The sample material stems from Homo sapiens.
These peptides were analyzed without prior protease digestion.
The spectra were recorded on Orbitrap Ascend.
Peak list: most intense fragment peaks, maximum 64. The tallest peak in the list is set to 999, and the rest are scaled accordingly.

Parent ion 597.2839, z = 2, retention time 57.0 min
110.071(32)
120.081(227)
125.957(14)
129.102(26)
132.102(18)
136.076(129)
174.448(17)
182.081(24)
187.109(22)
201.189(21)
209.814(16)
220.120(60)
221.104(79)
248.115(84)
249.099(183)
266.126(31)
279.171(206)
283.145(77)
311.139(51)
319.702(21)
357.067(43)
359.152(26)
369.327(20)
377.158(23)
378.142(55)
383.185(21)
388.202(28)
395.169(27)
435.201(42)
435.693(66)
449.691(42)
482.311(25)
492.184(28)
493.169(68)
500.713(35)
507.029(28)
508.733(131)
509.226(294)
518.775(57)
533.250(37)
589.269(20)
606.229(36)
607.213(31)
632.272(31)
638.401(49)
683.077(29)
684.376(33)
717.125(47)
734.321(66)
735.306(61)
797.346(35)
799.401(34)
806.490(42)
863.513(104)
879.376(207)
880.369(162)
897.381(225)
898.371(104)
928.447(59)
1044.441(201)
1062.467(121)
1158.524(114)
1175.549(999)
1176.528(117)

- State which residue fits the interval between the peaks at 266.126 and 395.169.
  Spacing 129.043 -> glutamate (E), residue mass 129.043.

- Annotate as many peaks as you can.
  immonium F (120.081), b7-18 (897.381), y2 (279.171), b8-18 (1044.441), b2-17 (249.099), immonium Y (136.076), b8 (1062.467), b7-17 (898.371), b2-18 (248.115), internal YF-28 (283.145), b4-17 (493.169), b6-18 (734.321), b6-17 (735.306), y7 (928.447), b3-17 (378.142), internal YF (311.139), b7-17^2 (449.691), y8^2 (533.250), b5-18 (606.229), y6 (799.401), y5 (684.376), immonium H (110.071), b2 (266.126), b5-17 (607.213), b4-18 (492.184), b3 (395.169), b3-18 (377.158), y1 (132.102)

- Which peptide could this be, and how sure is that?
  QHEDNKYFL 99%

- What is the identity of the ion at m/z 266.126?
  That peak, m/z 266.126, is b2: the first 2 residues (QH), charge 1+.

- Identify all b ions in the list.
  b2, b3 and b8.

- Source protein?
  Unconventional myosin-IXb (MYO9B, Q13459), residues 614 to 622.